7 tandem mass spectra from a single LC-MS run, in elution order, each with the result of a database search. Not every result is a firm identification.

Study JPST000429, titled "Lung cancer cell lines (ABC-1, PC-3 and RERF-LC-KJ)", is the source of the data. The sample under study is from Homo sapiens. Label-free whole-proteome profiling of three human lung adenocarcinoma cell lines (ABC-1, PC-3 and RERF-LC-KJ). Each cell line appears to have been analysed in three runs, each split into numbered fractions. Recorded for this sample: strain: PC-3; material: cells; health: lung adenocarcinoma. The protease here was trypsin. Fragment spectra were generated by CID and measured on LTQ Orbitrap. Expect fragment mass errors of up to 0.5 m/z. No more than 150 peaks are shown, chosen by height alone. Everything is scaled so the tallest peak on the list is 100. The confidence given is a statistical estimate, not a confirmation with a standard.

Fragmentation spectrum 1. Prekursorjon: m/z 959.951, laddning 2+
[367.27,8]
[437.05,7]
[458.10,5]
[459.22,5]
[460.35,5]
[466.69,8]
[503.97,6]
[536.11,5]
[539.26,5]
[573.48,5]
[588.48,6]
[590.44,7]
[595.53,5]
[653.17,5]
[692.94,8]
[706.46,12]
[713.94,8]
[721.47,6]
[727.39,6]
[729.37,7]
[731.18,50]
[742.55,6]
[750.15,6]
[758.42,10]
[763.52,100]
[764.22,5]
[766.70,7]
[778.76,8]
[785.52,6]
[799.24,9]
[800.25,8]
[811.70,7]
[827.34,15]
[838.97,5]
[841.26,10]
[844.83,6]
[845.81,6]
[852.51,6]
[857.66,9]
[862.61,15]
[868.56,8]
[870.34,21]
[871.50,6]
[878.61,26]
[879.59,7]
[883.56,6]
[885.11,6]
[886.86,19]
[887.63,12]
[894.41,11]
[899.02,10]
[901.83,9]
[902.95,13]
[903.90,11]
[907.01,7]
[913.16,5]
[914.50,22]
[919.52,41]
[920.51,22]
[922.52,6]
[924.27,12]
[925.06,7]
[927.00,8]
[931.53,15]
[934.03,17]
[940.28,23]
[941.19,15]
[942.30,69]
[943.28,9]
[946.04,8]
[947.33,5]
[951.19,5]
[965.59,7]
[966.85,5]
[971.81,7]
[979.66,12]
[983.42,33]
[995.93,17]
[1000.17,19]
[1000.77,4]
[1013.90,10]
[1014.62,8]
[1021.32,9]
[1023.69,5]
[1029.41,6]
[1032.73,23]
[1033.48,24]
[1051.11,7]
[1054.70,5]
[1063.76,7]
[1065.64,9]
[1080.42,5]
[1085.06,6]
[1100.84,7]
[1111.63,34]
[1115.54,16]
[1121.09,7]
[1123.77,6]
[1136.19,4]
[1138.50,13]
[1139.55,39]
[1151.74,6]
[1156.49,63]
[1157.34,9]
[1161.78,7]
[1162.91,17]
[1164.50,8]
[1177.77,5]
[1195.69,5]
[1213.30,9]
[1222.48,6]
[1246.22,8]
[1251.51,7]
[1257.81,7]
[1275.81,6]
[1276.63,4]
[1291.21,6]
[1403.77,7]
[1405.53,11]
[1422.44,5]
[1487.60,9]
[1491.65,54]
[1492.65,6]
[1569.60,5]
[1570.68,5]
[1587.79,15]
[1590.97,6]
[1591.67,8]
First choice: GPC[+71.0371]VSENELGVGGTSQWK
Match confidence: strong
Protein match: Protein transport protein Sec23B (SEC23B, Q15437) | Position in protein: 432-449 | Precursor neutral mass: 1917.887 Da
Fragment annotation: 706.46 [y(6)+]; 758.42 [b(7)+]; 763.52 [y(7)+]; 862.61 [y(8)+]; 870.34 [b(8)-NH3+]; 871.50 [b(8)-NH3+ 13C]; 919.52 [y(9)+]; 920.51 [y(9)+ 13C]; 931.53 [y(17)++]; 983.42 [b(9)-NH3+]; 1032.73 [y(10)+]; 1138.50 [b(11)-H2O+]; 1139.55 [b(11)-NH3+]; 1156.49 [b(11)+]; 1157.34 [b(11)+ 13C]; 1491.65 [y(14)+]; 1492.65 [y(14)+ 13C]; 1569.60 [b(16)-NH3+]; 1570.68 [b(16)-NH3+ 13C]

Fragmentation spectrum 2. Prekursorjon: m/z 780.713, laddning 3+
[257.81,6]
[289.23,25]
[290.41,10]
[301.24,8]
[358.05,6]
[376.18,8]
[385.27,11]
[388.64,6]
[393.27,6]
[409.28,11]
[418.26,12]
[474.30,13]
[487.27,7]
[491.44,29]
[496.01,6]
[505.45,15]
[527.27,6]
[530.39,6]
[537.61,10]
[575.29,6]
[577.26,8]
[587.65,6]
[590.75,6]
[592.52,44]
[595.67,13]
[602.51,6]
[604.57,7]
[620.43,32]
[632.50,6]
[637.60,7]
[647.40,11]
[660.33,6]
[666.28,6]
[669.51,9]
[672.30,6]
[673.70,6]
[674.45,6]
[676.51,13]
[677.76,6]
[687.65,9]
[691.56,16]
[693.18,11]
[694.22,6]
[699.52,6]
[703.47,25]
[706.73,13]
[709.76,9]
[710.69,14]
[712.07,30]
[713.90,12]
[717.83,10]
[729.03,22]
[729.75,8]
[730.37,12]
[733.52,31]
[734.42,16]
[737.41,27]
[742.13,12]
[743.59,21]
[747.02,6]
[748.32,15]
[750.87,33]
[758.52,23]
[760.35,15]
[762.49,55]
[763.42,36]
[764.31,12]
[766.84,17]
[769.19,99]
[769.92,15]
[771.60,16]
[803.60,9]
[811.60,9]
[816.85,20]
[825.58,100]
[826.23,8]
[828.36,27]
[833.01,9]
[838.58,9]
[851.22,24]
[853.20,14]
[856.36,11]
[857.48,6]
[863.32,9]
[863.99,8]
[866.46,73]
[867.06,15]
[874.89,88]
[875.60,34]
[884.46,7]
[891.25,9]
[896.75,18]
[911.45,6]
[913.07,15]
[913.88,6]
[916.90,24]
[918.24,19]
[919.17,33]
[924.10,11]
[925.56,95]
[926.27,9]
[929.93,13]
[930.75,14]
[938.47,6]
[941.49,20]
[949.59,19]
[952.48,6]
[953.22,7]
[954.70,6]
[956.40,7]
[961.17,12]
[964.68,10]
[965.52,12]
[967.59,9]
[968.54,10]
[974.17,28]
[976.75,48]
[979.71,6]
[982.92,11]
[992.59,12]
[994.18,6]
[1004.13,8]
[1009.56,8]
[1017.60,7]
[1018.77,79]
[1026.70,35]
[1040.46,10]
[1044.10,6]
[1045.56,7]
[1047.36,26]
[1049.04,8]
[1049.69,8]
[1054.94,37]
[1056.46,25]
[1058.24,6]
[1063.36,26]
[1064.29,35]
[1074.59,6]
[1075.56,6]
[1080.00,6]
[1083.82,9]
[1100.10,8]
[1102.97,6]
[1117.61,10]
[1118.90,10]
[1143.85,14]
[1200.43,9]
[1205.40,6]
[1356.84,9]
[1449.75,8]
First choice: HPSAVTAC[+71.0371]NLDLENLVTDSNR
Match confidence: strong
Protein match: Coatomer subunit gamma-1 (COPG1, Q9Y678) | Position in protein: 318-338 | Precursor neutral mass: 2339.117 Da
Fragment annotation: 289.23 [y(2)+]; 376.18 [y(3)+]; 393.27 [b(4)+]; 491.44 [y(4)+]; 592.52 [y(5)+]; 674.45 [y(6)-NH3+]; 691.56 [y(6)+]; 712.07 [b(13)++]; 769.19 [b(14)++]; 825.58 [b(15)++]; 838.58 [b(8)+]; 874.89 [y(15)++]; 952.48 [b(9)+]; 1026.70 [b(19)++]; 1083.82 [b(20)++]

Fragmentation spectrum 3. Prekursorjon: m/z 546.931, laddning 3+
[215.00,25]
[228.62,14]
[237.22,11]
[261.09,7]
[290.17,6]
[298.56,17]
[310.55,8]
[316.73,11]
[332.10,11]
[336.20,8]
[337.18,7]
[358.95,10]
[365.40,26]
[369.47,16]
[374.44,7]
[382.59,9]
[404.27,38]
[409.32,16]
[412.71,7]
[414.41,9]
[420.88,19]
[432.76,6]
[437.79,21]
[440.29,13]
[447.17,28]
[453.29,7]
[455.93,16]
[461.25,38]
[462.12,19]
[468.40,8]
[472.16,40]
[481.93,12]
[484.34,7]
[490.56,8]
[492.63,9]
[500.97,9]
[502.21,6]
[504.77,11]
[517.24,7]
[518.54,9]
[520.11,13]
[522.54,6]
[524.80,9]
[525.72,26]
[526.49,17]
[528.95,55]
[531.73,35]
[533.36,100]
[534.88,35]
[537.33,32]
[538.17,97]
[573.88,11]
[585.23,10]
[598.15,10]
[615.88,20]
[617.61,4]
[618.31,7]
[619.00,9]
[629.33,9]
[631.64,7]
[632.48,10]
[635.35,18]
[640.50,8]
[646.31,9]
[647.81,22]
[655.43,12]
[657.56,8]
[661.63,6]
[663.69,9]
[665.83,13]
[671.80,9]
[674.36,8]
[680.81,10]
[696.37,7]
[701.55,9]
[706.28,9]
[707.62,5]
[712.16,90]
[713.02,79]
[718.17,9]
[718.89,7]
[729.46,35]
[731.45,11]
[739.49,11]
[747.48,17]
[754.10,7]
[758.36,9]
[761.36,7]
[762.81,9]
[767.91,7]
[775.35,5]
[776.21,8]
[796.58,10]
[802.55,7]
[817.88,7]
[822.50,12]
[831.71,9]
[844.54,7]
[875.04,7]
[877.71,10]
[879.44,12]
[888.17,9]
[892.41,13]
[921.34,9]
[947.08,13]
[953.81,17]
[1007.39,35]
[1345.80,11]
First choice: AC[+71.0371]LISLGYDVENDR
Match confidence: strong
Protein match: Alpha-actinin-4 (ACTN4, O43707) | Position in protein: 792-805 | Precursor neutral mass: 1637.771 Da
Fragment annotation: 290.17 [y(2)+]; 316.73 [y(5)++]; 365.40 [b(7)++]; 374.44 [y(6)++]; 404.27 [y(3)+]; 455.93 [y(7)++]; 472.16 [b(4)+]; 484.34 [y(8)++]; 533.36 [y(4)+]; 618.31 [b(11)++]; 632.48 [y(5)+]; 729.46 [b(7)+]; 747.48 [y(6)+]; 892.41 [b(8)+]; 1007.39 [b(9)+]

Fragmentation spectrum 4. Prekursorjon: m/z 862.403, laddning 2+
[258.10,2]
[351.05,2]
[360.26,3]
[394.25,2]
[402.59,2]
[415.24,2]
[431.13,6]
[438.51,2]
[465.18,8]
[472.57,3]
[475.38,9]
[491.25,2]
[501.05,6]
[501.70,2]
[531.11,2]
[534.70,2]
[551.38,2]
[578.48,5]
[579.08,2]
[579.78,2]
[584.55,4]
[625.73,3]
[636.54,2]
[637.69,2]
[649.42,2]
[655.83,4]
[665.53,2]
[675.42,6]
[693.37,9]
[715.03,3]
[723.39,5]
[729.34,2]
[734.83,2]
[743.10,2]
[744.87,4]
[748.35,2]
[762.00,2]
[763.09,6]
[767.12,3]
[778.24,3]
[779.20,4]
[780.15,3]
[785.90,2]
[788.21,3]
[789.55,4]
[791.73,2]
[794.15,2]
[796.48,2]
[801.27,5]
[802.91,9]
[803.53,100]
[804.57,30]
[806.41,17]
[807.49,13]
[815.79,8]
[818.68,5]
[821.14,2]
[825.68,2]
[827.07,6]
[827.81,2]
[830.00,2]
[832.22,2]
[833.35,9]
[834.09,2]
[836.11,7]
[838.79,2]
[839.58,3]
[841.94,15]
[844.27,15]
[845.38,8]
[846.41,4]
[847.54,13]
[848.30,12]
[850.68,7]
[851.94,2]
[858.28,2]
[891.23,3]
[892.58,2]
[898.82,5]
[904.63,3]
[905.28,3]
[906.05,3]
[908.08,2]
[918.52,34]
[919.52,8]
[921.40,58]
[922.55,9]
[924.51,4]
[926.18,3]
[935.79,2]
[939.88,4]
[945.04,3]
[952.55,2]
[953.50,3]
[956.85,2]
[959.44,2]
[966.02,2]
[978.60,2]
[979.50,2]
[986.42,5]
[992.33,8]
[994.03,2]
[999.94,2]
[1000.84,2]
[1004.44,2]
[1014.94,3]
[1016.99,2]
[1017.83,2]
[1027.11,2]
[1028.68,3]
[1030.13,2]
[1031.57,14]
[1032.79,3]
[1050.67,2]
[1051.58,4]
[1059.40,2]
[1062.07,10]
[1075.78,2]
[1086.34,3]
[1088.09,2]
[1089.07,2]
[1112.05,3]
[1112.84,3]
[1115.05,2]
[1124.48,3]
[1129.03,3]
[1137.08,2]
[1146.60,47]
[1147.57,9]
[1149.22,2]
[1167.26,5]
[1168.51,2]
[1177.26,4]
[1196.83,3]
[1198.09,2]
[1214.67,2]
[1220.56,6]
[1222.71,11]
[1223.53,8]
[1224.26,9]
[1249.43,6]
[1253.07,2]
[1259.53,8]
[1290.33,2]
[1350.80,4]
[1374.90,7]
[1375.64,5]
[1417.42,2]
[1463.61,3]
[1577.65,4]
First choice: FMADIDLDPGC[+71.0371]TLNK
Match confidence: strong
Protein match: Threonine--tRNA ligase 1, cytoplasmic (TARS1, P26639) | Position in protein: 646-660 | Precursor neutral mass: 1722.791 Da
Fragment annotation: 465.18 [b(4)+]; 475.38 [y(4)+]; 649.42 [y(5)+]; 675.42 [b(6)-H2O+]; 693.37 [b(6)+]; 803.53 [y(7)+]; 804.57 [y(7)+ 13C]; 806.41 [b(7)+]; 918.52 [y(8)+]; 919.52 [y(8)+ 13C]; 921.40 [b(8)+]; 922.55 [b(8)+ 13C]; 1031.57 [y(9)+]; 1146.60 [y(10)+]; 1147.57 [y(10)+ 13C]; 1463.61 [b(13)+]; 1577.65 [b(14)+]

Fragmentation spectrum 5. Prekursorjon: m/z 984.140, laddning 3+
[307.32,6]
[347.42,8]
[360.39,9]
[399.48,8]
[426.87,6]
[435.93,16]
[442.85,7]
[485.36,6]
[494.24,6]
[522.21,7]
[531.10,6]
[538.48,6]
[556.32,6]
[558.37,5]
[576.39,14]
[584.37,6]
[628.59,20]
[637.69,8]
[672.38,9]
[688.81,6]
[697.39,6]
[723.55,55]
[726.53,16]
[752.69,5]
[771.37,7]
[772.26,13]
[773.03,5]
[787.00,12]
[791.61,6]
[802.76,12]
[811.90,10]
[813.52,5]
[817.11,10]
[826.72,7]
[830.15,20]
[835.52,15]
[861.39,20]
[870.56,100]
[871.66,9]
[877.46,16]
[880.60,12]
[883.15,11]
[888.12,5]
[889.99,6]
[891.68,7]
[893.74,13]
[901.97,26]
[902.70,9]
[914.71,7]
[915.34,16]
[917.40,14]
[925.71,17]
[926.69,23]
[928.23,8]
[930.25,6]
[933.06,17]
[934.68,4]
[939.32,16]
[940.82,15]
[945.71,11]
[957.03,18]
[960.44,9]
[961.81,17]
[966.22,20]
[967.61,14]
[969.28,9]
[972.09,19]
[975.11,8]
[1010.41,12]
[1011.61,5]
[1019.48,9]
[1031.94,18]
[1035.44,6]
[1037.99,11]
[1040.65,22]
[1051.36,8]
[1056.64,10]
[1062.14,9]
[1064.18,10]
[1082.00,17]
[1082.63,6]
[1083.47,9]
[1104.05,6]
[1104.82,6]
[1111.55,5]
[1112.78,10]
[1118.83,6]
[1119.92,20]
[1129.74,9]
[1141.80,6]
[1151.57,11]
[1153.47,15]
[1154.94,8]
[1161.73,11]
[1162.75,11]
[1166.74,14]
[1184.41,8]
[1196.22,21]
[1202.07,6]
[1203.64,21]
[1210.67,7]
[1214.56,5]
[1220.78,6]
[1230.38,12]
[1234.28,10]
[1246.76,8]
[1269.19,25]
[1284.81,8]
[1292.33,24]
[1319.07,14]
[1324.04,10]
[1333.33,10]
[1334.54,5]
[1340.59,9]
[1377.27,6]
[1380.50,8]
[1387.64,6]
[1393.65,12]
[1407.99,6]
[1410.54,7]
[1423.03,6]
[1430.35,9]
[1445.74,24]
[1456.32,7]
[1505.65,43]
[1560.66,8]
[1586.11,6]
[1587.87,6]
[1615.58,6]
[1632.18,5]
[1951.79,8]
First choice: [+42.0106]-TAAENVC[+71.0371]YTLINVPM[+15.9949]DSEPPSEISLK
Match confidence: strong
Protein match: Coatomer subunit beta (COPB1, P53618) | Position in protein: 2-27 | Precursor neutral mass: 2949.398 Da
Fragment annotation: 347.42 [y(3)+]; 435.93 [y(8)++]; 723.55 [y(13)++]; 830.15 [y(15)++]; 870.56 [y(8)+]; 871.66 [y(8)+ 13C]; 933.06 [b(16)++]; 967.61 [b(17)-H2O++]; 1151.57 [a(10)+]; 1333.33 [y(23)++]; 1393.65 [b(25)-H2O++]; 1445.74 [y(13)+]; 1505.65 [b(13)+]; 1951.79 [b(17)+]

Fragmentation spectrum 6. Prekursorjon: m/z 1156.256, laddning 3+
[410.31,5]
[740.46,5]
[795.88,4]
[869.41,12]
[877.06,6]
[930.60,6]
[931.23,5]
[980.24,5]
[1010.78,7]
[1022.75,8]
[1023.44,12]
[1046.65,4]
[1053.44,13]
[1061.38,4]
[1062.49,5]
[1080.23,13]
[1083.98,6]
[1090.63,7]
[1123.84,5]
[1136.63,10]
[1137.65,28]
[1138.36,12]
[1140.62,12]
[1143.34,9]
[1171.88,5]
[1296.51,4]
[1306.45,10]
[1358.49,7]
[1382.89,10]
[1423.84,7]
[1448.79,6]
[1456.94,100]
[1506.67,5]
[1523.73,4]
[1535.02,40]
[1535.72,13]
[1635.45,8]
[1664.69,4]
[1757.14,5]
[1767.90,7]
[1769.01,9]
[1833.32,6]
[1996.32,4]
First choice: VVSIGVPVSELLDDPSGPAGSLTSVEFC[+71.0371]GGTHLR
Match confidence: strong
Protein match: Alanine--tRNA ligase, cytoplasmic (AARS1, P49588) | Position in protein: 696-729 | Precursor neutral mass: 3465.746 Da
Fragment annotation: 930.60 [y(18)++]; 980.24 [b(21)-H2O++]; 1022.75 [y(20)++]; 1061.38 [y(31)+++]; 1080.23 [y(21)++]; 1090.63 [y(9)+]; 1137.65 [y(22)++]; 1306.45 [y(25)-H2O++]; 1423.84 [b(14)+]; 1456.94 [y(28)++]; 1506.67 [y(29)++]; 1535.02 [y(30)++]

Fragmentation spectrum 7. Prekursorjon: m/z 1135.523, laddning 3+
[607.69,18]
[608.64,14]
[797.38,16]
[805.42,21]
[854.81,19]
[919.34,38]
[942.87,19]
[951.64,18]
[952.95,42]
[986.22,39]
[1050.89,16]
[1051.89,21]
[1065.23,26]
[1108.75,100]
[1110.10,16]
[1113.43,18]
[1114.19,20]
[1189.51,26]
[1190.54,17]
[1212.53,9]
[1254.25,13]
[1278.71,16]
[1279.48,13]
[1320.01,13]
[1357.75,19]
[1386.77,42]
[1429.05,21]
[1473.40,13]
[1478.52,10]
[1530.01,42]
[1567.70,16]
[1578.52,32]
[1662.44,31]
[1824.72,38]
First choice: LPDEVENPGM(ox)NSGM(ox)LEEDLIQYYQFLAEK
Match confidence: weak
Precursor neutral mass: 3403.547 Da
Fragment annotation: 607.69 [y(5)+]; 797.38 [b(7)+]; 942.87 [y(15)-H2O++]; 951.64 [b(9)+ or y(15)++]; 1051.89 [b(19)++]; 1108.75 [b(20)++]; 1189.51 [y(9)+]; 1190.54 [y(9)+ 13C]; 1212.53 [b(11)+]; 1254.25 [b(22)++]; 1473.40 [b(25)++]; 1530.01 [b(26)++]